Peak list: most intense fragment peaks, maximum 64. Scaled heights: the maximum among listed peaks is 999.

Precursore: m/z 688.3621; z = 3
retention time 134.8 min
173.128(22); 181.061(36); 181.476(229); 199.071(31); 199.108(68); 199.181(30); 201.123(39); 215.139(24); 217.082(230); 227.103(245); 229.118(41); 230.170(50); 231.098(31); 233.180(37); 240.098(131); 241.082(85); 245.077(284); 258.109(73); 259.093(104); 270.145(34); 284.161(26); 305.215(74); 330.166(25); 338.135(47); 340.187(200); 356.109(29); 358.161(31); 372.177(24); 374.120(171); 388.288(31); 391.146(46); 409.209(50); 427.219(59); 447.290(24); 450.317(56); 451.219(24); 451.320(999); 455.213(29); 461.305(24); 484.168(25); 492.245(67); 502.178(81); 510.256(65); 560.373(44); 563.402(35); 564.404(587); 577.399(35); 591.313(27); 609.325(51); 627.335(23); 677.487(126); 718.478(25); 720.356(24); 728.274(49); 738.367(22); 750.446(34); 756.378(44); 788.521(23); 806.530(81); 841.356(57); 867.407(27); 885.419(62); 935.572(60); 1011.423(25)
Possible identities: {"DEEQPELSTVEELIK(tmtpro)": "firm, 99%"}
Chemical formula: C83[13C]7H148N18[15N]2O34
Share of listed intensity explained: 75%
Backbone bonds with an ion: 10 of 14
Precursor neutral mass: 2062.064 Da
Residues whose order the peaks leave open: D1-E2, P5-E6, S8-V10
Fragment ions:
173.128 → int(LS-CO)
199.108 → int(PE-CO)
201.123 → int(LS)
217.082 → a2
227.103 → int(PE)
229.118 → int(VE)
231.098 → int(EE-CO)
240.098 → int(EQ-H2O)
241.082 → int(EE-H2O)
245.077 → b2
258.109 → int(EQ)
259.093 → int(EE)
305.215 → intact tag
330.166 → int(ELS)
340.187 → int(PEL)
356.109 → b3-H2O
358.161 → int(VEE)
372.177 → int(EEL)
374.120 → b3
427.219 → int(PELS)
451.320 → y1
484.168 → b4-H2O
502.178 → b4
564.404 → y2
627.335 → int(PELSTV)
677.487 → y3
728.274 → b6
788.521 → y4-H2O
806.530 → y4
841.356 → b7
935.572 → y5
1011.423 → b9-H2O

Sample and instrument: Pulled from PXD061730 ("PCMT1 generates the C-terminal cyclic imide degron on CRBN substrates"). The study's record names Homo sapiens and Mus musculus. Experimental condition: run type: fraction series; material: hippocampus; tmt channels: wild type and Crbn knockout mice (4 each); fraction: 7. Proteins were subjected to digestion with trypsin. Setup: Orbitrap Eclipse, HCD.